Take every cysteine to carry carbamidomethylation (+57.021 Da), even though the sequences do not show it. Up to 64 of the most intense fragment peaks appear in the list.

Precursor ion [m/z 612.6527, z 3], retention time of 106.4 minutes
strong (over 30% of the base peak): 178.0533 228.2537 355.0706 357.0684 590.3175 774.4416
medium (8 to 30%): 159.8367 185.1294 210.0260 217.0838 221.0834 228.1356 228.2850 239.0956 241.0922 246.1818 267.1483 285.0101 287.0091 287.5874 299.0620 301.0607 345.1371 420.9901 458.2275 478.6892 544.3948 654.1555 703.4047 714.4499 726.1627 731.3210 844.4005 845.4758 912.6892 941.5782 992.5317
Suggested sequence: TDLQSDAIFAAISEQVK
Confidence: 99%
Modified residues: none
Calculated monoisotopic mass: 1834.9313 Da
Error: +2.7 ppm
Intensity explained: 26%
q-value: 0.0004
Precursor neutral mass: 1834.936 Da
Identified fragments: y2 at 246.1818 | y5 at 590.3175 | y6 at 703.4047 | y7 at 774.4416 | y8 at 845.4758 | y9 at 992.5317 | b2 at 217.0838 | b4 at 458.2275 | b7 at 731.3210 | b8 at 844.4005

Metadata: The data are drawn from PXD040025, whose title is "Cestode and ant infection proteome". The sample material stems from Temnothorax nylanderi. The peptides come from proteins digested with trypsin. Measured on Q Exactive HF (HCD).